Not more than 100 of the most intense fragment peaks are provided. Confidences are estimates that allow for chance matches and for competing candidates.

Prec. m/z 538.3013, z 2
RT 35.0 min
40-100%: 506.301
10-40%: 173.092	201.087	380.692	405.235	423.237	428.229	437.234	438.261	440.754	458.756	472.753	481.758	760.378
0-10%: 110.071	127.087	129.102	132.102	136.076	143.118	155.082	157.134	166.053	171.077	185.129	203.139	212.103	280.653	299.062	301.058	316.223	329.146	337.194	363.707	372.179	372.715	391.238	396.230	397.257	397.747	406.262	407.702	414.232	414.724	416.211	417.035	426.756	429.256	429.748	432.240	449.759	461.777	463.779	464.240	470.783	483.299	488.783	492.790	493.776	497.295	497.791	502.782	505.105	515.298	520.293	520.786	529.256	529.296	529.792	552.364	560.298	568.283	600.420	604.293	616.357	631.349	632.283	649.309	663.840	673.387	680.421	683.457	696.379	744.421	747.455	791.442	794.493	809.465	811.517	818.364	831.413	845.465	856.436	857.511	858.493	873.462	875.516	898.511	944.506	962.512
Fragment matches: 132.10 -> y1 +L, 203.14 -> y2 +A, 316.22 -> y3 +I, 600.42 -> y5 +RK, 747.46 -> y6 +M[Oxidation], 875.52 -> y7 +Q, 438.26 -> y7^2, 502.78 -> y8^2 +E, 201.09 -> b2 +AE, 329.15 -> b3 +Q, 632.28 -> b5 +M[Oxidation]R, 760.38 -> b6 +K, 380.69 -> b6^2, 873.46 -> b7 +I, 437.23 -> b7^2, 944.51 -> b8 +A, 472.75 -> b8^2, 185.13 -> y2-H2O, 683.46 -> y6-CH4SO, 811.52 -> y7-CH4SO, 858.49 -> y7-NH3, 406.26 -> y7-CH4SO^2, 429.75 -> y7-NH3^2, 470.78 -> y8-CH4SO^2, 493.78 -> y8-H2O^2, 568.28 -> b5-CH4SO, 696.38 -> b6-CH4SO, 372.18 -> b6-NH3^2, 809.47 -> b7-CH4SO, 856.44 -> b7-NH3, 428.23 -> b7-H2O^2, 464.24 -> b8-NH3^2, 173.09 -> a2, 845.47 -> a7, 506.30 -> parent-CH4SO^2, 529.30 -> parent-H2O^2, 529.79 -> parent-NH3^2, 432.24 -> int(M[Oxidation]RK), 560.30 -> int(QM[Oxidation]RK)
Proposed peptide: AEQM[Oxidation]RKIAL 99%
Modified residues: oxidation on M4 | Intensity explained: 64% | Source protein: Sequestosome-1 (SQSTM1, Q13501) | Protein positions: 308-316 | Organism: Homo sapiens | Observed mass: 1074.588 Da | Residues the ladder does not order: none

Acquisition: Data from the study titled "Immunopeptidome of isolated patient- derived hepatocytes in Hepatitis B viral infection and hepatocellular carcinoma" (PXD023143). In terms of species, the sample is from Homo sapiens. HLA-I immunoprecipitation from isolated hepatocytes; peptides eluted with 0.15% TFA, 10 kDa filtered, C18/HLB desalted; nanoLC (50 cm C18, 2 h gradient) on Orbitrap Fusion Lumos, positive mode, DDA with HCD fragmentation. Conditions of this sample: extract: HLA-I bound peptides (immunoprecipitation). Take into account that no protease digestion was applied to these peptides. These are HCD spectra acquired on Orbitrap Fusion Lumos.